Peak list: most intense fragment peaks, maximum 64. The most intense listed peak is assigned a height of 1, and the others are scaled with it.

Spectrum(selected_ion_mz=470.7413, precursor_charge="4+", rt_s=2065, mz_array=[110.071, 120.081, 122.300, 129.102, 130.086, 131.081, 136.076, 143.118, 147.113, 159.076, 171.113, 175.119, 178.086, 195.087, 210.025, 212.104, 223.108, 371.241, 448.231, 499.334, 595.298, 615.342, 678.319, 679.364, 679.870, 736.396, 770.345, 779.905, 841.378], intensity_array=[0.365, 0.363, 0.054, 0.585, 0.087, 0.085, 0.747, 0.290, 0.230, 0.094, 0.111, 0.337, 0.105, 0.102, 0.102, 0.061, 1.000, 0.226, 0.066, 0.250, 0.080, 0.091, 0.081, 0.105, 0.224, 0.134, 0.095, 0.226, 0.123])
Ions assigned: 175.119 (y1 +R); 371.241 (y3 +PV); 499.334 (y4 +K); 615.342 (y10++); 679.364 (y11++ +Q); 736.396 (y12++ +N); 779.905 (y13++ +S); 223.108 (a2); 131.081 (int. AS-CO); 159.076 (int. AS); 120.081 (imm. F); 136.076 (imm. Y)
Proposed sequence: SYASNQNRPTFDKPVR, probability 90%
Modifications: none
Intensity explained: 57%
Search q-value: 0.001
Protein match: ubiquitinyl hydrolase 1 (LOC101255649, A0A3Q7IP09)
Taxon: Solanum lycopersicum
Neutral mass: 1878.936 Da

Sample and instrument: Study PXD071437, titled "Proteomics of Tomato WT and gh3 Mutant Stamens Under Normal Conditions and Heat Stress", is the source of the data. The biological material was derived from Solanum lycopersicum. Experimental condition: strain: Micro-Tom; material: stamens from 10 mm floral buds. Protease: trypsin. What were the spectra measured on? Q Exactive.